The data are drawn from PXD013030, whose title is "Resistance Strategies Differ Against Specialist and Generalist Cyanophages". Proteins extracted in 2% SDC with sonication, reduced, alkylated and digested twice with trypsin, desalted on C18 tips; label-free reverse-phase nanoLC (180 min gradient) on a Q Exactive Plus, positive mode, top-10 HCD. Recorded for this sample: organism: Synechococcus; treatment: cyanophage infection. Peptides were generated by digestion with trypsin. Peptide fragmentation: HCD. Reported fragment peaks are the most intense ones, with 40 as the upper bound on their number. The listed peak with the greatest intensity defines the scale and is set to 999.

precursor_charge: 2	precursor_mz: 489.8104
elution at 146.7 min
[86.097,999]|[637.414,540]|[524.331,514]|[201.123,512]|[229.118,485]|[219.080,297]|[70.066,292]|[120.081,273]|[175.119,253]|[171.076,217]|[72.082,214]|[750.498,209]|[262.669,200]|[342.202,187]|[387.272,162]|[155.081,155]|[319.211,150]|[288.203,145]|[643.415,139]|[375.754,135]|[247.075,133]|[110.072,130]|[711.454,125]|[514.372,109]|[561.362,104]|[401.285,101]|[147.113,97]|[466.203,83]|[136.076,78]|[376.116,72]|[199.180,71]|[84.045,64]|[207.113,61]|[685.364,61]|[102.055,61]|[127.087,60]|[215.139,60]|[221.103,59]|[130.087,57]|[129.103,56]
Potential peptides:
#1 DLILHVIR (0.99)
Molecular formula: C45H79N13O11
Error: +4.1 ppm
Bond coverage: 6 of 7
Neutral mass: 977.606 Da
Marked peaks: 86.097 imm. L/I; 637.414 y5; 524.331 y4; 201.123 a2; 229.118 b2; 175.119 y1; 72.082 imm. V; 750.498 y6; 262.669 y4^2+; 342.202 b3; 387.272 y3; 319.211 y5^2+; 288.203 y2; 375.754 y6^2+; 110.072 imm. H